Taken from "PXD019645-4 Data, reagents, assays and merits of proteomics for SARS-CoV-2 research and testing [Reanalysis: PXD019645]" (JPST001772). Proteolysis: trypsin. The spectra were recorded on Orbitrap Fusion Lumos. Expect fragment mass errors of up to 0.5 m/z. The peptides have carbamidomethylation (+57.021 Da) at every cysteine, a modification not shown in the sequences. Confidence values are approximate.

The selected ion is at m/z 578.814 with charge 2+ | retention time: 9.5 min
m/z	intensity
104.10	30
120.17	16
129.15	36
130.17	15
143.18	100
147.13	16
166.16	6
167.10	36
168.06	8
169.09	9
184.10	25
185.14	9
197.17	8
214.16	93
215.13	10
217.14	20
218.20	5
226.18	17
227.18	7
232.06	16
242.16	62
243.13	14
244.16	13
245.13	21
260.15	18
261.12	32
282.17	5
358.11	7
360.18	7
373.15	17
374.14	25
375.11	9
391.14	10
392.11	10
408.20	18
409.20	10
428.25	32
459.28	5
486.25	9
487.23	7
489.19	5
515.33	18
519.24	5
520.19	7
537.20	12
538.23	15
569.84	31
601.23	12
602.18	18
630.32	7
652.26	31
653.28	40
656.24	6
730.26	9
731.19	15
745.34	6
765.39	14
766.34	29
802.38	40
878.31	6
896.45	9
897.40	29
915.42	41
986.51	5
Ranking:
- QLGTDDPGLLK: 0.80
Observed mass: 1155.613 Da
Ions assigned:
147.13 y1
260.15 y2
373.15 y3
915.42 y9
242.16 b2
630.32 b6
897.40 b9
129.15 y1-H2O
282.17 b3-NH3
766.34 b8-H2O
214.16 a2
569.84 p-H2O^2+